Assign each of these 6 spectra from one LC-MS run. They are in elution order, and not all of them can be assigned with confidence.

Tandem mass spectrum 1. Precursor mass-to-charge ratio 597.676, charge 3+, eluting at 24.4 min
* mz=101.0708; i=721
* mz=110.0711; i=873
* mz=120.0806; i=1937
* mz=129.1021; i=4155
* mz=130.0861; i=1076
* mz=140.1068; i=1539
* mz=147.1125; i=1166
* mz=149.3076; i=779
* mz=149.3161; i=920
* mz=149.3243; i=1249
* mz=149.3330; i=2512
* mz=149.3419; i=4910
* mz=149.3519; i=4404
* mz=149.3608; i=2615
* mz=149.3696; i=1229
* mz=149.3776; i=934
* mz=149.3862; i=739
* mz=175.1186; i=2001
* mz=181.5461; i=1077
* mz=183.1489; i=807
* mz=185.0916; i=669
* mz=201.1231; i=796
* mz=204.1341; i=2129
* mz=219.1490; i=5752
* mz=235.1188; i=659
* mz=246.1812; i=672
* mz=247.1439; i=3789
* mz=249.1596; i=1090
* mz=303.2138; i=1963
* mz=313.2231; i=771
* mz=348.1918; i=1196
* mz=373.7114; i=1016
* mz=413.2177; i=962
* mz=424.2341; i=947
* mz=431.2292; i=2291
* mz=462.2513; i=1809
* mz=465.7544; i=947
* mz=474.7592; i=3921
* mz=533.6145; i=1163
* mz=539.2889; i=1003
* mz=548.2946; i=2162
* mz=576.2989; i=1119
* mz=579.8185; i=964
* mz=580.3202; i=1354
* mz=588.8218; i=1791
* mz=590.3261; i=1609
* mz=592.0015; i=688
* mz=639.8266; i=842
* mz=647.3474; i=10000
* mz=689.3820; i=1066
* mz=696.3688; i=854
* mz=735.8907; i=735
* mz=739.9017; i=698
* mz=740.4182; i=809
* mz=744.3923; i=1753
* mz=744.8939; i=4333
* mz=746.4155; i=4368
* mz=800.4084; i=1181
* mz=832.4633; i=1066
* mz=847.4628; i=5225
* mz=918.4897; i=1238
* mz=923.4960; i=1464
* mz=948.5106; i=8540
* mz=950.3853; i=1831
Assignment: K(+56.03)KEVAGAKPHITAAEGK
Confidence: less likely
Peak assignments:
147.1125 y1
204.1341 y2
576.2989 y6
689.3820 y7
923.4960 y9
462.2513 y9++
590.3261 y12++
739.9017 y15++
313.2231 b2
129.1021 y1-H2O
130.0861 y1-NH3
592.0015 precursor-NH3+++
110.0711 Imm-H

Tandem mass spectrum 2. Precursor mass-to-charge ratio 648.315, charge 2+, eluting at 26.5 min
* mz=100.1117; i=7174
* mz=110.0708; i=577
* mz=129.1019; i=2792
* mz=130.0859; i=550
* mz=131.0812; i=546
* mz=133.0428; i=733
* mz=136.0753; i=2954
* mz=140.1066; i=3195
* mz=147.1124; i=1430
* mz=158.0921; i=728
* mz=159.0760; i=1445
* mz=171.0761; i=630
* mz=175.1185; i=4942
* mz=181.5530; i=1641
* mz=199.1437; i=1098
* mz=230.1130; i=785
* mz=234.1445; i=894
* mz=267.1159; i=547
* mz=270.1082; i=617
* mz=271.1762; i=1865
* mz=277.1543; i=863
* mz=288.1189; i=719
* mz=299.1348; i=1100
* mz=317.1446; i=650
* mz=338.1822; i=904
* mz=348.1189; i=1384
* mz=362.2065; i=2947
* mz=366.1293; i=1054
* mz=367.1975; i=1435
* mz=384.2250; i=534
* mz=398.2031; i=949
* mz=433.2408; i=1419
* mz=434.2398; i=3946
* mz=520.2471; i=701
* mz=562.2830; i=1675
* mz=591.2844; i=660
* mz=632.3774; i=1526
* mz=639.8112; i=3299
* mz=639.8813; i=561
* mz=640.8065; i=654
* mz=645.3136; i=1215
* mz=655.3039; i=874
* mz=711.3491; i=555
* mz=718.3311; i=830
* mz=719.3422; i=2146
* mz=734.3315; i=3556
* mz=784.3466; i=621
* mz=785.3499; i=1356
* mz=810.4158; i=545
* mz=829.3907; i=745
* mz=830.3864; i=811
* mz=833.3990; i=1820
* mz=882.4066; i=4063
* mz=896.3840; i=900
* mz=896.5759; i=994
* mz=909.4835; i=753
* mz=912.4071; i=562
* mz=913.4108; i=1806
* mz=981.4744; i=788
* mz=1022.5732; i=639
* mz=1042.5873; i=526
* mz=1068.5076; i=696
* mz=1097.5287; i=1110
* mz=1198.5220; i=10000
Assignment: QAK(+56.03)QESTEYR
Confidence: more likely than not
Peak assignments:
175.1185 y1
338.1822 y2
655.3039 y5
784.3466 y6
912.4071 y7
384.2250 b3
158.0921 y1-NH3
367.1975 b3-NH3
136.0753 Imm-Y

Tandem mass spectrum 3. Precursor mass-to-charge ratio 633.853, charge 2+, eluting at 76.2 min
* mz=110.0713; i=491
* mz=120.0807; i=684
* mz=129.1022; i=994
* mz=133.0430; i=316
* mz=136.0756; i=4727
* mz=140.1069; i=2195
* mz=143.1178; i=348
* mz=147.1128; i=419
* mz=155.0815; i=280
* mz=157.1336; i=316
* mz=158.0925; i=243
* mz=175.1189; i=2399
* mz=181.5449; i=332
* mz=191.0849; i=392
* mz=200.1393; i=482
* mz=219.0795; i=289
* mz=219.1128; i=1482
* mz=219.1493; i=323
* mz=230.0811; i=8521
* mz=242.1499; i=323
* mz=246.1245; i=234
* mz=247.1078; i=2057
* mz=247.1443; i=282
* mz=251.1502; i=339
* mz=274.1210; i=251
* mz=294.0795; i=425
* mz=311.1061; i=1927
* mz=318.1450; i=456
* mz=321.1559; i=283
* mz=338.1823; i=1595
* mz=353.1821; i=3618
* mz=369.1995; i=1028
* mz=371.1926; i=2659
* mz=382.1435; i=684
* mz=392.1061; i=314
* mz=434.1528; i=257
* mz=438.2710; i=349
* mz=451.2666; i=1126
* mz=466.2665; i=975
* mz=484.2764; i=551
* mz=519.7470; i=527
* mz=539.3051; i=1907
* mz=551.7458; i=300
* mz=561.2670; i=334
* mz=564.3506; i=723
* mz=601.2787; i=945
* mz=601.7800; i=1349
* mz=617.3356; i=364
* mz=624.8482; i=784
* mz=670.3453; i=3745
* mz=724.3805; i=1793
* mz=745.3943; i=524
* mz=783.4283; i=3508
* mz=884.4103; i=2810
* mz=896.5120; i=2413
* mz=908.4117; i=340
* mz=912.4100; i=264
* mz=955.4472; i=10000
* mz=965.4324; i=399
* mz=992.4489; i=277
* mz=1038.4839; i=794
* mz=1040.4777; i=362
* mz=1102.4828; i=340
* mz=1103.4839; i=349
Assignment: EGK(+56.03)LIMGIGHR
Confidence: highly likely
Protein: ATP-citrate synthase (ACLY, P53396)
Peak assignments:
175.1189 y1
369.1995 y3
539.3051 y5
670.3453 y6
783.4283 y7
896.5120 y8
371.1926 b3
484.2764 b4
158.0925 y1-NH3
353.1821 b3-H2O
466.2665 b4-H2O
624.8482 precursor-H2O++
110.0713 Imm-H

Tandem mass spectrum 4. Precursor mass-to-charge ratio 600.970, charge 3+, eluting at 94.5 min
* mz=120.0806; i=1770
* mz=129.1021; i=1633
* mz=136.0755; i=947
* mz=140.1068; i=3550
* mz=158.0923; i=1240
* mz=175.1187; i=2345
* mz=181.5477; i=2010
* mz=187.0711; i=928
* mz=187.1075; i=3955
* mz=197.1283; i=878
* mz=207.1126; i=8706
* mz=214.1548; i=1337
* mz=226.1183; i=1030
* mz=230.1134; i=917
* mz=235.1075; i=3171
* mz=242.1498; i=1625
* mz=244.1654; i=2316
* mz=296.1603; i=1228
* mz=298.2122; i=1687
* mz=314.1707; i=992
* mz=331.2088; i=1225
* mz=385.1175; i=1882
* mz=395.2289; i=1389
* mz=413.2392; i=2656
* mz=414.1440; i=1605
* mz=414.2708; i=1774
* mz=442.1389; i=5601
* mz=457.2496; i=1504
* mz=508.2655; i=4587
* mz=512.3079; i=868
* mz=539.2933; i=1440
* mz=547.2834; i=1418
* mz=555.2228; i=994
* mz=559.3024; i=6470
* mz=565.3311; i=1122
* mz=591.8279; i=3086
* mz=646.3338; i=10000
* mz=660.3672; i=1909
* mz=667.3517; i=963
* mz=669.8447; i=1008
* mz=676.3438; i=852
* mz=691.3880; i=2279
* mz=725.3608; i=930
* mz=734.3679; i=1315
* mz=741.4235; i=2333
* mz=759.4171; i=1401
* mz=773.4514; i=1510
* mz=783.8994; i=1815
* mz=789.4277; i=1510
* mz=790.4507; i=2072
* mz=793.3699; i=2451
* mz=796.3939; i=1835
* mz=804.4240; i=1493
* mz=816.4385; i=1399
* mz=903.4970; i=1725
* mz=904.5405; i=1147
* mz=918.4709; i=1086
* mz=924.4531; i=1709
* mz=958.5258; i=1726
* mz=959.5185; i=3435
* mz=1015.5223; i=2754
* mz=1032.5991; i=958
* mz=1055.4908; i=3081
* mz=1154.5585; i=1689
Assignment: SFVEK(+56.03)VMQEQGTHPK
Confidence: highly likely
Protein: Myosin-9 (MYH9, P35579)
Peak assignments:
244.1654 y2
539.2933 y5
667.3517 y6
796.3939 y7
924.4531 y8
1055.4908 y9
1154.5585 y10
669.8447 y11++
734.3679 y12++
783.8994 y13++
235.1075 b2
129.1021 y1-H2O
725.3608 y12-H2O++
207.1126 a2
395.2289 int(VEK(+56.03)-H2O)
413.2392 int(VEK(+56.03))
512.3079 int(VEK(+56.03)V)
120.0806 Imm-F

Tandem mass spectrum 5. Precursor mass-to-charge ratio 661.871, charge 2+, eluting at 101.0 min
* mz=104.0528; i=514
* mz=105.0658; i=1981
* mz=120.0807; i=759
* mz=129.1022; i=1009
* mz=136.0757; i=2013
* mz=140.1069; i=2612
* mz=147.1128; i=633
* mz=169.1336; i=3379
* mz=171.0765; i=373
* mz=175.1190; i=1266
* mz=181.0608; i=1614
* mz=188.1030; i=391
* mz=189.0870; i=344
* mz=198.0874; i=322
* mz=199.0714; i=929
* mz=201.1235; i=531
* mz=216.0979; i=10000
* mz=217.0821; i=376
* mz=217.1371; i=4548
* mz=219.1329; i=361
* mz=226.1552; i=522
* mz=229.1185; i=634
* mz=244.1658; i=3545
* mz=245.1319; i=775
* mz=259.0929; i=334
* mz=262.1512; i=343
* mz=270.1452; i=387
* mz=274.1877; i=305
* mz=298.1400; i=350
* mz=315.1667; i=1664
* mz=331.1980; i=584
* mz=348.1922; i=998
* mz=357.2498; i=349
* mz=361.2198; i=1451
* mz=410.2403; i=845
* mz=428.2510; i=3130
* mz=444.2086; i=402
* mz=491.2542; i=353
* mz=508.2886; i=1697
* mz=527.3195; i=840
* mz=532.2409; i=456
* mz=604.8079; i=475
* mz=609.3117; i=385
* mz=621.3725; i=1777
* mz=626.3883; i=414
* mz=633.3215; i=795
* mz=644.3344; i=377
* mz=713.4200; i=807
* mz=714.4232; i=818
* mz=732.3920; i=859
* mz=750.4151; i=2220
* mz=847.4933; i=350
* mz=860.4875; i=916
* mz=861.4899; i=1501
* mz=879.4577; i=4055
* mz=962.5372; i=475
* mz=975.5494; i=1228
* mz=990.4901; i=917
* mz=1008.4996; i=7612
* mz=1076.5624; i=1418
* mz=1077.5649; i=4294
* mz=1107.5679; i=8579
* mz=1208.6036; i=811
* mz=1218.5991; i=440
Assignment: YK(+56.03)QDVYLLPK
Confidence: about even
Peak assignments:
147.1128 y1
244.1658 y2
357.2498 y3
847.4933 y7
975.5494 y8
348.1922 b2
129.1022 y1-H2O
226.1552 y2-H2O
136.0757 Imm-Y

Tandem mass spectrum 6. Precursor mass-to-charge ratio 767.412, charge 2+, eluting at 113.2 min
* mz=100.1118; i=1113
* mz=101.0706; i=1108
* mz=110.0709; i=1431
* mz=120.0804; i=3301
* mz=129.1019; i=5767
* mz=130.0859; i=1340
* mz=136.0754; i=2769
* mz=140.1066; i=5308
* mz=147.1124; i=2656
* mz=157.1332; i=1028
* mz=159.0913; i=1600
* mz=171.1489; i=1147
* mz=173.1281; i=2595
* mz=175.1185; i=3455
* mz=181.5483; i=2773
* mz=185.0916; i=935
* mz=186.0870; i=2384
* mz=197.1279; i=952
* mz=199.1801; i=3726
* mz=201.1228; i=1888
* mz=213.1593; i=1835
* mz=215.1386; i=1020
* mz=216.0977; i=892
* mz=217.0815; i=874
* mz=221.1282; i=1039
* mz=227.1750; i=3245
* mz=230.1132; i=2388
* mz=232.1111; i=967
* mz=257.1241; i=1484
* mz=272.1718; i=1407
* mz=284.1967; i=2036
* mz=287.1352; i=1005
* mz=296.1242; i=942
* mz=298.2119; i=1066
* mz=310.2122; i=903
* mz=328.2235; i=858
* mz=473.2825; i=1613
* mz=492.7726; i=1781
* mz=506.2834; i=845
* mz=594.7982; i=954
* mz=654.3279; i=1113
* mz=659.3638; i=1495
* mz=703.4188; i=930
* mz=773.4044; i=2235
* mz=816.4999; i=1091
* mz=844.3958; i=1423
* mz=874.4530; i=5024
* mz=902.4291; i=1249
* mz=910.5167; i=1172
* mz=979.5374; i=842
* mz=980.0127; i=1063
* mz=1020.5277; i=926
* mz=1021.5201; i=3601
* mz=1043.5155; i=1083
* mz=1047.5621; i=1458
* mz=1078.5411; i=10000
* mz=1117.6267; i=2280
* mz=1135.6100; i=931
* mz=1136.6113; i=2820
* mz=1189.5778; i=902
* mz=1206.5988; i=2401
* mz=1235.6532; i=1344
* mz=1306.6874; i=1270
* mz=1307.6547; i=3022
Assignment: LLTQGFTNWNK(+56.03)R
Confidence: highly likely
Protein: SWI/SNF-related matrix-associated actin-dependent regulator of chromatin subfamily A member 5 (SMARCA5, O60264)
Peak assignments:
175.1185 y1
473.2825 y3
659.3638 y4
773.4044 y5
874.4530 y6
1021.5201 y7
1078.5411 y8
1206.5988 y9
1307.6547 y10
654.3279 y10++
227.1750 b2
328.2235 b3
1189.5778 y9-NH3
594.7982 y9-H2O++
310.2122 b3-H2O
199.1801 a2
186.0870 int(QG)
197.1279 int(LT-H2O)
215.1386 int(LT)
216.0977 int(TN)
230.1132 int(TQ)
287.1352 int(TQG)
101.0706 Imm-Q
120.0804 Imm-F
159.0913 Imm-W

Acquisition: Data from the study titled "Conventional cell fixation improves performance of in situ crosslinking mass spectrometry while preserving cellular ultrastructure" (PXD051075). Organisms in this study: Escherichia coli and Homo sapiens. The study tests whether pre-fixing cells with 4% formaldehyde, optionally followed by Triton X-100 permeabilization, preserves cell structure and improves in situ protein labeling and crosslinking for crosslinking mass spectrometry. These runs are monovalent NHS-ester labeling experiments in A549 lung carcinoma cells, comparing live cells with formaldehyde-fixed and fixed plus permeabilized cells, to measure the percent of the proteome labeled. Experimental condition: strain: A549; material: cells; treatment: 4% formaldehyde fixation; dose: 1 mM labeling reagent; time: 30 min labeling; medium: Ham's F-12K with 10% FBS. Digestion protease: trypsin. Precursors were fragmented using HCD; instrument: Orbitrap Eclipse.